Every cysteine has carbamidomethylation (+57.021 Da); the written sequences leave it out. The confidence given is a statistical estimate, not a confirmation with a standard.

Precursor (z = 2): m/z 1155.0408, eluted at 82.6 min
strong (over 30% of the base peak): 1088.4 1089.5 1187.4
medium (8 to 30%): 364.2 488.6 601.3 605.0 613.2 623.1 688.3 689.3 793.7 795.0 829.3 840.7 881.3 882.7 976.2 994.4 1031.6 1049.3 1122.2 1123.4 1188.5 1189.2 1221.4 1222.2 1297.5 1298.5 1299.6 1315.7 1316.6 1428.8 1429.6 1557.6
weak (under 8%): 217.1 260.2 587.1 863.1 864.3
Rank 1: SEM(ox)SGDEELQVGDEVSLEVIK (near certain, 99%)
Elemental formula: C95H157N23O41S; Calculated monoisotopic mass: 2308.0628 Da; Precursor mass error: +1.8 ppm; Share of listed intensity explained: 75%; Bond coverage: 12 of 20; Protein's organism: Filifactor alocis; Neutral mass: 2308.067 Da
Peak identities:
- y10, 1088.4
- y11, 1187.4
- y10 isotope, 1089.5
- y11 isotope, 1188.5
- b11, 1221.4
- y13, 1428.8
- y6, 688.3
- y13 isotope, 1429.6
- b8, 881.3
- y12, 1315.7
- y12 isotope, 1316.6
- b9-H2O, 976.2
- b3, 364.2
- y5, 601.3
- y9, 1031.6
- b9, 994.4
- b11 isotope, 1222.2
- y6 isotope, 689.3
- b6-H2O, 605.0
- b10, 1122.2
- y14, 1557.6
- b6, 623.1
- b8-H2O, 863.1
- y2, 260.2
- b2, 217.1

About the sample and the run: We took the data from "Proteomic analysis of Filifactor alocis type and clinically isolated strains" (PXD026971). The sample was taken from Filifactor alocis. The study compares the whole proteomes of a Filifactor alocis reference strain and nine clinical oral isolates by label-free quantification, in triplicate cultures per strain. Strains carrying the RTX toxin gene ftxA are compared with strains lacking it. Conditions of this sample: material: cells; medium: fastidious anaerobe agar; time: 3 days; extract: tryptic digest (PreOmics iST). Enzymatic digestion was performed using trypsin. Fragmentation by HCD; spectra measured on Orbitrap Fusion. The fragment scans are low resolution (about ±0.5 m/z).